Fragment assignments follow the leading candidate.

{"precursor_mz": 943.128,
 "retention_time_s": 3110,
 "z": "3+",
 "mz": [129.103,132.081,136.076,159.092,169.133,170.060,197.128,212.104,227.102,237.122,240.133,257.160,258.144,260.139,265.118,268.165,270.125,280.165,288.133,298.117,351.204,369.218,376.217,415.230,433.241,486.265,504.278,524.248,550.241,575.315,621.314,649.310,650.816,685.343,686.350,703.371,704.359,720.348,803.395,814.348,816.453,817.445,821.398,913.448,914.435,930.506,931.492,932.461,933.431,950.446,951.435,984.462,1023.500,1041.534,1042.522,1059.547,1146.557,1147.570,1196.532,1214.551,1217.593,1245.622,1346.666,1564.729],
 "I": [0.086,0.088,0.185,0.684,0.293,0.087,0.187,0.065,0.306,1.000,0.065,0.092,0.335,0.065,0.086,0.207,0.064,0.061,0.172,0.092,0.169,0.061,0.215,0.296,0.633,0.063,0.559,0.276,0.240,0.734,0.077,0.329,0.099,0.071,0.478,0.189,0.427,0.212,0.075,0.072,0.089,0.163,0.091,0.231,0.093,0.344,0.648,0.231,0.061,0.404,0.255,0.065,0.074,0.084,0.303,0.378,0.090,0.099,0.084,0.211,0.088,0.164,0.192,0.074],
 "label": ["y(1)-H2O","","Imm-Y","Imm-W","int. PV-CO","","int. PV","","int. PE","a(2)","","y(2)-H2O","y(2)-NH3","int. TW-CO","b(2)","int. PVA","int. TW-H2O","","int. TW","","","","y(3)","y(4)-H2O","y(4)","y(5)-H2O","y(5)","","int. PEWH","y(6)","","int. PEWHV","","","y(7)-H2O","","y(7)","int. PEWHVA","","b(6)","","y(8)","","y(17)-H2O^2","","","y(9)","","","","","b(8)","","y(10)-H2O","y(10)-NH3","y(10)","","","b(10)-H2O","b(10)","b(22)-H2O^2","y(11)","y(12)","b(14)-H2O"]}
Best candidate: TYPEWHVATEPVATWQNIQ(+0.98)AAGTQK
Confidence: 0.65
Close rivals: TYPEWHVATEPVATWQN(+0.98)IQAAGTQK - 0.30; TYPEWHVATEPVATWQ(+0.98)NIQAAGTQK - 0.05
Positional isomers that this scan does not fully resolve.
Protein's organism: Homo sapiens
Neutral mass: 2826.362 Da

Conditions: Source organism: Homo sapiens. Digestion enzyme: trypsin. Frag. method: HCD.